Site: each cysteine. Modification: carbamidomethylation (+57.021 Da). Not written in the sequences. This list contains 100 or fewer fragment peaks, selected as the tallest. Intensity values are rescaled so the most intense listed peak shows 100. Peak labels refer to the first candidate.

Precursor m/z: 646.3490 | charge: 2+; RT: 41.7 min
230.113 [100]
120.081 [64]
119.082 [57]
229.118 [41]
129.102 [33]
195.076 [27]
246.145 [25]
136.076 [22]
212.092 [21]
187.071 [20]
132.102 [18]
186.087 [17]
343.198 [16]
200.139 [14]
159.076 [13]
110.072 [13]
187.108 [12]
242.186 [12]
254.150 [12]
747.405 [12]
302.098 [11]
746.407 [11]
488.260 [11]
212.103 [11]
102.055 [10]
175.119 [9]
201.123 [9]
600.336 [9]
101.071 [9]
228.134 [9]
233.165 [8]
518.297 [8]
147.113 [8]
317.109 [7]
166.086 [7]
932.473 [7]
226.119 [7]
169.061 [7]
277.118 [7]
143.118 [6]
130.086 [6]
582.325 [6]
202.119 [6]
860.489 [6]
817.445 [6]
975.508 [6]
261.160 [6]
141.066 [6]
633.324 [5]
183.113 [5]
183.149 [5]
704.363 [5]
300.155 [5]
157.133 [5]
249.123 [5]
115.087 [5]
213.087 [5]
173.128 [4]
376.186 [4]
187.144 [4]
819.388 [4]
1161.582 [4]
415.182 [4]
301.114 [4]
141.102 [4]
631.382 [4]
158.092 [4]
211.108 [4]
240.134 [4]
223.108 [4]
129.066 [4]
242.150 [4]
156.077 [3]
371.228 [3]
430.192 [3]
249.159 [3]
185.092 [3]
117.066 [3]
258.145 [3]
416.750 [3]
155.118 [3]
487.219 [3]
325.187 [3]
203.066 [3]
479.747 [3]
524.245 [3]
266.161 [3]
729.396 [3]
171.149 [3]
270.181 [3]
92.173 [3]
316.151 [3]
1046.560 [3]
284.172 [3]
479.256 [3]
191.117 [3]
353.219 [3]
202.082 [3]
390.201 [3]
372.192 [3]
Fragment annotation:
132.10: y1
246.15: y2
230.11: b2
343.20: b3
600.34: b5
747.41: b6
860.49: b7
975.51: b8
488.26: b8++
1046.56: b9
228.13: y2-H2O
229.12: y2-NH3
300.16: y3-NH3
415.18: y4-NH3
932.47: y8-NH3
212.10: b2-H2O
213.09: b2-NH3
325.19: b3-H2O
582.33: b5-H2O
729.40: b6-H2O
479.26: b8-H2O++
479.75: b8-NH3++
202.12: a2
301.11: int(DAN)
353.22: int(LKE-H2O)
371.23: int(LKE)
372.19: int(EFL-H2O)
376.19: int(FLD)
390.20: int(EFL)
518.30: int(LKEF)
101.07: Imm-Q
102.06: Imm-E
120.08: Imm-F
Best candidate: TQLKEFLDANL [secure]
Modified residues: none
Chemical formula: C58H94N14O19
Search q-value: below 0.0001
Species: Aliivibrio salmonicida
Order not fixed by the main ion series: T1-Q2, K4-E5

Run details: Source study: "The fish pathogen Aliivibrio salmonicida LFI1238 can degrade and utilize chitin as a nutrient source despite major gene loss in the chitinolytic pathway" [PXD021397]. Source organism: Aliivibrio salmonicida LFI1238. Cultures in minimal medium with 1% beta-chitin harvested at mid-exponential phase; supernatant, pellet and chitin-bound fractions; BugBuster lysis, TCA precipitation, short SDS-gel cleanup, in-gel trypsin digestion, C18 ZipTip; label-free LC-MS/MS on Q Exactive. Conditions of this sample: strain: LFI1238; medium: minimal medium with 1% beta-chitin as sole carbon source; time: mid-exponential phase. Enzymatic digestion was performed using trypsin. Note that the data were acquired on Q Exactive with HCD fragmentation.